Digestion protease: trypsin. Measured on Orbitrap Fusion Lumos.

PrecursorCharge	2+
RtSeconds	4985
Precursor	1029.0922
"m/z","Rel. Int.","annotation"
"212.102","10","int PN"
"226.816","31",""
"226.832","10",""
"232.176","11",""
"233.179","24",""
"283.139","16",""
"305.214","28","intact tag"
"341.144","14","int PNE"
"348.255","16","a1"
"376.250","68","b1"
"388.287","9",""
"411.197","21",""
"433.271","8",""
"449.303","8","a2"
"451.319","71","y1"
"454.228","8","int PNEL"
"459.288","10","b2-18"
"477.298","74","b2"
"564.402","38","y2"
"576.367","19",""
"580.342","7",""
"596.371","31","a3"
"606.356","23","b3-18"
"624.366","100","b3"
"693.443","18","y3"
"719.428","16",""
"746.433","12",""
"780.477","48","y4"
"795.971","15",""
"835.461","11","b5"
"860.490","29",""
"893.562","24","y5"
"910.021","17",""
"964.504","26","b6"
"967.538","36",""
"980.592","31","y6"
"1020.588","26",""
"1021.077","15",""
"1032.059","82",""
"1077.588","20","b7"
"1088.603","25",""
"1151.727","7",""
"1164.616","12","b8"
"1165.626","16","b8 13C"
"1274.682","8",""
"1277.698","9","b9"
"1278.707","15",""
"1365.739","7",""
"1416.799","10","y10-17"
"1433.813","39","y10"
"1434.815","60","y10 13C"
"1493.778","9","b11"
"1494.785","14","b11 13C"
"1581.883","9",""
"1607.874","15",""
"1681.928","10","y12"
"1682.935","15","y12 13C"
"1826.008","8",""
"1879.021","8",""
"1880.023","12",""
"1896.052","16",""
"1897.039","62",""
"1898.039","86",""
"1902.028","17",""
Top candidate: [TMTpro]-ATFPNELSLSELK[TMTpro] (prob. 0.99)
Mods: a TMTpro tag on the N-terminus and a TMTpro tag on K13 | Elemental formula: C81[13C]14H155N17[15N]4O28 | Precursor mass error: -0.1 ppm | Bonds covered: 11 of 12 | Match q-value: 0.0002 | Stretches of unproven order: P4-N5